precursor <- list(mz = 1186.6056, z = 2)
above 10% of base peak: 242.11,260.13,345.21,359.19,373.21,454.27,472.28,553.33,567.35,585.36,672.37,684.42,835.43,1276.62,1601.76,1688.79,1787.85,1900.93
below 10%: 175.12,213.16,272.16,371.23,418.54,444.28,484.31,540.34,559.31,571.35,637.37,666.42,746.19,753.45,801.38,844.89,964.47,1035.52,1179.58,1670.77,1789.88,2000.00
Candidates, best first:
1. TSAIVLVSPNNPSGAEYPGETLR: confident
Elemental formula: C103H166N28O36
Theoretical neutral mass: 2371.2020 Da
Precursor error: -2.2 ppm
Intensity explained: 91%
Bonds covered: 13 of 22
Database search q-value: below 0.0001
Protein match: aspartate transaminase (Pden_2134, A1B3Y2)
Observed mass: 2371.197 Da
Residues whose order the peaks leave open: T1-A3, P9-N11, S13-G14, P18-L22
Matched peaks:
m/z 175.12: y1
m/z 213.16: int. IV
m/z 242.11: b3-H2O
m/z 260.13: b3
m/z 272.16: int. SAI
m/z 345.21: a4
m/z 371.23: int. SAIV
m/z 373.21: b4
m/z 444.28: a5
m/z 454.27: b5-H2O
m/z 472.28: b5
m/z 567.35: b6-H2O
m/z 585.36: b6
m/z 666.42: b7-H2O
m/z 672.37: y6
m/z 684.42: b7
m/z 753.45: b8-H2O
m/z 801.38: y15++
m/z 835.43: y7
m/z 844.89: y16++
m/z 964.47: y8
m/z 1035.52: y9
m/z 1179.58: y11
m/z 1276.62: y12
m/z 1601.76: y15
m/z 1670.77: y16-H2O
m/z 1688.79: y16
m/z 1787.85: y17
m/z 1900.93: y18
m/z 2000.00: y19

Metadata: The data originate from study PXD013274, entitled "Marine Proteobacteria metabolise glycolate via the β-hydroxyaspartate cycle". Sample origin: Paracoccus denitrificans PD1222. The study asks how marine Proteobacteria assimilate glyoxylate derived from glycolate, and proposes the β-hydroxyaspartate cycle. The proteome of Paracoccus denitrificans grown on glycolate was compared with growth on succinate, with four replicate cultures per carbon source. Recorded for this sample: strain: PD1222; material: cells; time: mid-exponential phase; extract: SDS lysate, tryptic peptides (SP3). For digestion, trypsin was used. Acquisition instrument: Q Exactive.